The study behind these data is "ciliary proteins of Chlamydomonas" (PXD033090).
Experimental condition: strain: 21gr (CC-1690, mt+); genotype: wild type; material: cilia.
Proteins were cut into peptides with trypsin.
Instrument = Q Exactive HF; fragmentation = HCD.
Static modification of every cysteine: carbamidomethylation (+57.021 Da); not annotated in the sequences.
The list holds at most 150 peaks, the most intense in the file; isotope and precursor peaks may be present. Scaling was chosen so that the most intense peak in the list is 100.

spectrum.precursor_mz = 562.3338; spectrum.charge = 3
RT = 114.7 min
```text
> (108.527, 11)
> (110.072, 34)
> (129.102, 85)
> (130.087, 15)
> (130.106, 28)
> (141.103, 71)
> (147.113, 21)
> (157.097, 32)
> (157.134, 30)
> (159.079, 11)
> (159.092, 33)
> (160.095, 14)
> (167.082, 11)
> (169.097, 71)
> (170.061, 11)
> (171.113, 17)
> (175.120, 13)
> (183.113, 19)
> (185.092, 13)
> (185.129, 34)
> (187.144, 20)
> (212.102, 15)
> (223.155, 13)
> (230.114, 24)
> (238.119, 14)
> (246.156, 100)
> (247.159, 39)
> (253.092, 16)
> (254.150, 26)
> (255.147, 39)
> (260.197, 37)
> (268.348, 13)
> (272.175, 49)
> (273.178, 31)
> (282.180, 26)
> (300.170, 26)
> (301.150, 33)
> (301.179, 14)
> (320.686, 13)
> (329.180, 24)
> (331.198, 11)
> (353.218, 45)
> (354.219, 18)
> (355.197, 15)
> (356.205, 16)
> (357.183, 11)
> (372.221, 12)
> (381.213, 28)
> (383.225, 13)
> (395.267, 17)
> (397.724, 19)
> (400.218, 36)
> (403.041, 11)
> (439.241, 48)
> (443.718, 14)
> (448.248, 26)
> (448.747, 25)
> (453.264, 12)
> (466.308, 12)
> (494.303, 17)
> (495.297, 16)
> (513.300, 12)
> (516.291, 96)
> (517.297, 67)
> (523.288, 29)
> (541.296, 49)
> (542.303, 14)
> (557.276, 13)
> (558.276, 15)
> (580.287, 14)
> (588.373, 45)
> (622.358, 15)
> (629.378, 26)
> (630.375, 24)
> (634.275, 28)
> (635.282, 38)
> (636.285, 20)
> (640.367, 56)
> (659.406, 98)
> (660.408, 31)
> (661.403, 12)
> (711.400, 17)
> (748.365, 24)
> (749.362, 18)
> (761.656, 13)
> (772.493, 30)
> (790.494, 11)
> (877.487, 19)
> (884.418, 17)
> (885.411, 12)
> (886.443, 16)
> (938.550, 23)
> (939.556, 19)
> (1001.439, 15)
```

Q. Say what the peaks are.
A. 129.10 = y1-H2O; 130.09 = y1-NH3; 141.10 = a2; 147.11 = y1; 169.10 = b2; 212.10 = internal ASA-H2O; 230.11 = internal ASA; 260.20 = y2; 282.18 = b3; 301.15 = internal ASAA; 329.18 = internal SAVA; 383.23 = b4; 513.30 = a6; 523.29 = b6-H2O; 541.30 = b6; 542.30 = b6 M+1; 588.37 = y6; 622.36 = b7-H2O; 640.37 = b7; 659.41 = y7; 660.41 = y7 M+1; 711.40 = b8; 772.49 = y8

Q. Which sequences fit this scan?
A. PAITSAVATTIASAAVIK [99%]

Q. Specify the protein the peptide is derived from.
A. Uncharacterized protein (CHLRE_09g392867v5, A0A2K3DCH9), residues 2362 to 2379 (not unique: other genes encoding it, 1).

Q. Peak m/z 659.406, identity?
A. The ion observed at m/z 659.406 is y7. It represents the last 7 residues (ASAAVIK), charge 1+.

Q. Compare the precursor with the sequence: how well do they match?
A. The error is +1.5 ppm relative to the theoretical m/z of 562.3330.

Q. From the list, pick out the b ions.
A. b2, b3, b4, b6, b7 and b8.